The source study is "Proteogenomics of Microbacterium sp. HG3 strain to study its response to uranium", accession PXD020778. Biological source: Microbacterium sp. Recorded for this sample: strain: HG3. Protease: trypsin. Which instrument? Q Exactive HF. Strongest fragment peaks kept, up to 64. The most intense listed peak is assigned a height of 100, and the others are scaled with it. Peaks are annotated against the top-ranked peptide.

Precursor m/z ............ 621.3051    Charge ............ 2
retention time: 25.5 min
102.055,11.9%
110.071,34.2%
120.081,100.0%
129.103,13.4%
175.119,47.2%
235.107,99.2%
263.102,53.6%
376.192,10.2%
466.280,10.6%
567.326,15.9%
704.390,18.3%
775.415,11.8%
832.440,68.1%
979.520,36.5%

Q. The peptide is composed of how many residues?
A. Length: 10 residues.

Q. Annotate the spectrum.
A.
ion	m/z
y1	175.119
y3	466.280
y4	567.326
y5	704.390
y6	775.415
y7	832.440
y8	979.520
b2	263.102
a2	235.107
imm. H	110.071
imm. F	120.081

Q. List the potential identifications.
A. DFFGAHTYKR
Probability correct: 99%

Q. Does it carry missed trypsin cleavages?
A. The enzyme failed to cut after K9, giving a count of 1.

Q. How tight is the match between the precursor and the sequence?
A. The calculated m/z equals 621.3067; accordingly, the error equals -2.6 ppm.

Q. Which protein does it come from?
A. 6-phosphogluconate dehydrogenase, decarboxylating (gndA, A0AAJ5VDA5, Microbacterium maritypicum), residues 449 to 458 (not unique: other genes encoding it, 1).